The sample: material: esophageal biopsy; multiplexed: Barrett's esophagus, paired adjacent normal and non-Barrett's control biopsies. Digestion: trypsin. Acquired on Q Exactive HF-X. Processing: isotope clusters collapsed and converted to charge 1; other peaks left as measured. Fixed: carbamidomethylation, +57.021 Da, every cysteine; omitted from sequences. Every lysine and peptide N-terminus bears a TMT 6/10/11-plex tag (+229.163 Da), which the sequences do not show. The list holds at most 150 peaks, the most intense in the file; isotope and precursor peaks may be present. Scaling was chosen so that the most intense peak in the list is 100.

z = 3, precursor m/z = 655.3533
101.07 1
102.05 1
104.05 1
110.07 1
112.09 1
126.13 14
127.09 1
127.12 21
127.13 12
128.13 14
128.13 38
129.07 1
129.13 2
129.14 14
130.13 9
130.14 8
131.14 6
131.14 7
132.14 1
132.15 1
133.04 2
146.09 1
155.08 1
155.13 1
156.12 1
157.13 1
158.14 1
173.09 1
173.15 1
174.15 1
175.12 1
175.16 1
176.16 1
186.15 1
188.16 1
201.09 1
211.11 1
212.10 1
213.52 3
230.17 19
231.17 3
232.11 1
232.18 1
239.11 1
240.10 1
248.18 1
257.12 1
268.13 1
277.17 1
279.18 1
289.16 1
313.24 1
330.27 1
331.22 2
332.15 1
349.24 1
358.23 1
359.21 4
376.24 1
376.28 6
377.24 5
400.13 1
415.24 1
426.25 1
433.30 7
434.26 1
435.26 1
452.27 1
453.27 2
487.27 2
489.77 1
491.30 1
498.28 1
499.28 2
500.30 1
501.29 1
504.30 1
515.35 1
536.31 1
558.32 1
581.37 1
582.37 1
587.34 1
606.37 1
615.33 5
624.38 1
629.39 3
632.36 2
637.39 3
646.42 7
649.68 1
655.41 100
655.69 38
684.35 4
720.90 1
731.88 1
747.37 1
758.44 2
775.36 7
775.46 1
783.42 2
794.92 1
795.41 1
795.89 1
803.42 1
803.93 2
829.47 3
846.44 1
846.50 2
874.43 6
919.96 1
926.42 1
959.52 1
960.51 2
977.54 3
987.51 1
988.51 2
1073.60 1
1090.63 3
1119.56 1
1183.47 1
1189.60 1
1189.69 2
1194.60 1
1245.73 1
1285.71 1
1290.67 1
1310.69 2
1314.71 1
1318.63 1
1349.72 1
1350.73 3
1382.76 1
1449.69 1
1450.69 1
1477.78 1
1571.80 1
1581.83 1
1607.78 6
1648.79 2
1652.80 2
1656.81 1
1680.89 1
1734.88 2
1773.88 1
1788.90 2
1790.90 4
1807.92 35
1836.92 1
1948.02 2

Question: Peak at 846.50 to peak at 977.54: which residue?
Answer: For a gap of 131.04, the match is methionine (M), with residue mass 131.04.

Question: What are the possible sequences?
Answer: EQQCVIMAENRK
Estimated probability: 99%
Could also be: none

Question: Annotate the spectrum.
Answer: [(376.28, "y1"), (646.42, "y3"), (775.46, "y4"), (846.50, "y5"), (977.54, "y6"), (1090.63, "y7"), (1189.69, "y8"), (1349.72, "y9"), (1477.78, "y10"), (803.42, "y11++"), (359.21, "b1"), (487.27, "b2"), (615.33, "b3"), (775.36, "b4"), (874.43, "b5"), (987.51, "b6"), (1189.60, "b8"), (1318.63, "b9"), (515.35, "y2-NH3"), (629.39, "y3-NH3"), (758.44, "y4-NH3"), (829.47, "y5-NH3"), (415.24, "y5-NH3++"), (960.51, "y6-NH3"), (1073.60, "y7-NH3"), (331.22, "a1"), (587.34, "a3"), (747.37, "a4"), (846.44, "a5"), (959.52, "a6"), (649.68, "parent-NH3+++"), (101.07, "imm(Q)"), (102.05, "imm(E)"), (104.05, "imm(M)"), (112.09, "imm(R-NH3)"), (133.04, "imm(C(cam))"), (230.17, "whole tag"), (126.13, "reporter ion"), (127.12, "reporter ion"), (127.13, "reporter ion"), (128.13, "reporter ion"), (128.13, "reporter ion"), (129.13, "reporter ion"), (129.14, "reporter ion"), (130.13, "reporter ion"), (130.14, "reporter ion"), (131.14, "reporter ion"), (131.14, "reporter ion"), (132.14, "reporter ion iso1"), (132.15, "reporter ion iso1"), (231.17, "whole tag iso1"), (232.18, "whole tag iso2")]

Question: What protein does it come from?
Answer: Plasminogen (PLG, P00747), residues 70 to 81; the same sequence is also encoded elsewhere (other genes: 1).